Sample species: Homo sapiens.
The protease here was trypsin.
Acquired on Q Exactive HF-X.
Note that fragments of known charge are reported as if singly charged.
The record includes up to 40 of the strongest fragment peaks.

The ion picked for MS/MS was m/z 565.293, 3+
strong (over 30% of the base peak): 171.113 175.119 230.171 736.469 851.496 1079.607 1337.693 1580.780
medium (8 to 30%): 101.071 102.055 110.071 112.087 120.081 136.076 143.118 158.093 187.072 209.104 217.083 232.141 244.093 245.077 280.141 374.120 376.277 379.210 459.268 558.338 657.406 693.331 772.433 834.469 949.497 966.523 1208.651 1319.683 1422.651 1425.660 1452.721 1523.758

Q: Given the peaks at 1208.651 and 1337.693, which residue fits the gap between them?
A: Taking the difference yields 129.042, in agreement with glutamate (E), residue mass 129.043.

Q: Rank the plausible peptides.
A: IGADEEIDDFK[TMT6plex]GR (98%)

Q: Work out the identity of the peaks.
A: imm E (102.055), imm R-NH3 (112.087), imm F (120.081), a2 (143.118), y1-NH3 (158.093), b2 (171.113), y1 (175.119), internal AD (187.072), internal DE-CO (217.083), cleaved tag (230.171), y2 (232.141), internal GAD (244.093), internal DE (245.077), internal DEE (374.120), y4 (736.469), y5-NH3 (834.469), y5 (851.496), y6-NH3 (949.497), y6 (966.523), y7 (1079.607), y8 (1208.651), y9-H2O (1319.683), y9 (1337.693), y10 (1452.721), y11 (1523.758), y12 (1580.780)